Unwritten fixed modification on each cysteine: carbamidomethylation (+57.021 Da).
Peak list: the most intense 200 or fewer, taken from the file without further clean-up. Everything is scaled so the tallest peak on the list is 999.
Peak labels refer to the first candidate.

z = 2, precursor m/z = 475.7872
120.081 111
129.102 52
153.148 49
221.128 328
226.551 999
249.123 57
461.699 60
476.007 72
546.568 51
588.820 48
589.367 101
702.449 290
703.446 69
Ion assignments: 589.37: y5+; 702.45: y6+; 249.12: b2+; 221.13: a2+; 120.08: immonium F; 703.45: y6+ isotope
What it could be: {"TFLTSLLR": 0.85, "something unlisted": 0.15}
Chemical formula: C44H75N11O12; Mass error: +0.2 ppm; Matched intensity: 42%; Backbone bonds with an ion: 2 of 7; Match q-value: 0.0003; Residues the ladder does not order: T1-F2, T4-R8

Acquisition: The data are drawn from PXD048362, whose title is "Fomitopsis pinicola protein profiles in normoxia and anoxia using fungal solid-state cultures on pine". The sample was obtained from Fomitopsis pinicola. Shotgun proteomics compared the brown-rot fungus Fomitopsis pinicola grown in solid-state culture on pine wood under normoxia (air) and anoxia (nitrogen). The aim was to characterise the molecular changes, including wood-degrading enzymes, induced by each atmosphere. Digestion protease: trypsin. Acquisition was done on Orbitrap Exploris 480.